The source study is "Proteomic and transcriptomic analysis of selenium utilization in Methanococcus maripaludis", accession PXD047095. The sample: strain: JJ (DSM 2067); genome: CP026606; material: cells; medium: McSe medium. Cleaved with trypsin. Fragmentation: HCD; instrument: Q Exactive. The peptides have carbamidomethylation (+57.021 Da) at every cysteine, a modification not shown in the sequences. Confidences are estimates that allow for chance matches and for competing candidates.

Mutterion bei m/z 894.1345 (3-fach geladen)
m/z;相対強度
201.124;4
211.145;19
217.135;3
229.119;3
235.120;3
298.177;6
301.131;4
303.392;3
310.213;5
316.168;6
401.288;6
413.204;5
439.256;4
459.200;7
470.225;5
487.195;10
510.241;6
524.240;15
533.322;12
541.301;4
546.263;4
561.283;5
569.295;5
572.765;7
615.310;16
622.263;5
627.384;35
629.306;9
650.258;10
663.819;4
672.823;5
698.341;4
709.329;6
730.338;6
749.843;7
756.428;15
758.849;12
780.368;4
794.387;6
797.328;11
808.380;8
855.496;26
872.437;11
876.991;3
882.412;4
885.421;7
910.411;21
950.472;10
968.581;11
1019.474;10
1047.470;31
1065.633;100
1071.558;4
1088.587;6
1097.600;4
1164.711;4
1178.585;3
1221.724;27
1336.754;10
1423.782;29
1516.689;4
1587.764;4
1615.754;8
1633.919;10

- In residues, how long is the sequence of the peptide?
  Residues: 23.

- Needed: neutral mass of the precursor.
  Computed: 2679.382 Da. Method: (m/z − 1.00728) × 3.

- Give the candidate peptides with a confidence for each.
  * GEYHYFIHPISDGVPLVEPELLR	firm

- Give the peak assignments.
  {"401.288": "y3", "627.384": "y5", "756.428": "y6", "855.496": "y7", "968.581": "y8", "1065.633": "y9", "533.322": "y9^2", "1164.711": "y10", "1221.724": "y11", "1336.754": "y12", "1423.782": "y13", "1633.919": "y15", "1097.600": "y19^2", "487.195": "b4", "650.258": "b5", "797.328": "b6", "910.411": "b7", "1047.470": "b8", "524.240": "b8^2", "572.765": "b9^2", "629.306": "b10^2", "672.823": "b11^2", "730.338": "b12^2", "1516.689": "b13", "758.849": "b13^2", "1615.754": "b14", "808.380": "b14^2", "876.991": "y16-H2O^2", "1088.587": "y19-H2O^2", "663.819": "b11-H2O^2", "749.843": "b13-H2O^2", "459.200": "a4", "622.263": "a5", "882.412": "a7", "1019.474": "a8", "1587.764": "a14", "201.124": "internal IS", "211.145": "internal PI", "229.119": "internal VE", "235.120": "internal HP", "298.177": "internal PIS", "301.131": "internal YH", "310.213": "internal VPL", "413.204": "internal PISD", "439.256": "internal PLVE", "470.225": "internal PISDG", "561.283": "internal HYFI", "569.295": "internal PISDGV"}

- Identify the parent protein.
  Hypoxanthine/guanine phosphoribosyltransferase (hpt, Q6M0X3), residues 18 to 40.

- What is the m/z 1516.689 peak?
  Assignment for m/z 1516.689: b13, i.e. the first 13 residues (GEYHYFIHPISDG), charge 1+.

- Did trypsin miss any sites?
  Zero.